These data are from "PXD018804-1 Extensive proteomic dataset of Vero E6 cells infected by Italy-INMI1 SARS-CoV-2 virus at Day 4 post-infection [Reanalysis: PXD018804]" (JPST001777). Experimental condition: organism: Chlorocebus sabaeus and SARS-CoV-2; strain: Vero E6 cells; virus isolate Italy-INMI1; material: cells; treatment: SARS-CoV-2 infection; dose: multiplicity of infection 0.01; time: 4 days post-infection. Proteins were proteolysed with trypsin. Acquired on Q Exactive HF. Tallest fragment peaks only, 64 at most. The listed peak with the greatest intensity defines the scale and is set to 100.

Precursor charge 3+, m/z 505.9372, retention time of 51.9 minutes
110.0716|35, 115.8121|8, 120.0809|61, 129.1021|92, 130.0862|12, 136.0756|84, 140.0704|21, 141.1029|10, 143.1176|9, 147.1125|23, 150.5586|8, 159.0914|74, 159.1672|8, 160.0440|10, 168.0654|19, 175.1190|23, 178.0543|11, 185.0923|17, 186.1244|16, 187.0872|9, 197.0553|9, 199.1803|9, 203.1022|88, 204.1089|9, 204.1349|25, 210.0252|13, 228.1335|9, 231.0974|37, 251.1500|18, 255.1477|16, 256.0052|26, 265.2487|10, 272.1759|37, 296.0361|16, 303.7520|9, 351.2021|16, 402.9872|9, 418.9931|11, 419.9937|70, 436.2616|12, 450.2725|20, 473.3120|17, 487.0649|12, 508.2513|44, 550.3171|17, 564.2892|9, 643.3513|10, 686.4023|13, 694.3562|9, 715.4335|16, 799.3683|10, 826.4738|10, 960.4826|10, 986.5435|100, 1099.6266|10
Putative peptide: TEWLDGKHVVFGK
Chance of being right: 99%
Monoisotopic mass: 1514.7882 Da
Precursor error: +1.1 ppm
Bonds covered: 9 of 12
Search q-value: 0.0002
Precursor neutral mass: 1514.790 Da
Stretches of unproven order: T1-E2, G6-K7, H8-V9
Interpreted peaks:
986.5435 → y9
129.1021 → y1-H2O
203.1022 → a2
159.0914 → immonium W
120.0809 → immonium F
231.0974 → b2
110.0716 → immonium H
204.1349 → y2
147.1125 → y1
450.2725 → y4
550.3171 → y10^2
351.2021 → y3
186.1244 → y2-H2O
686.4023 → y6
130.0862 → y1-NH3
436.2616 → y8^2
1099.6266 → y10
643.3513 → y11^2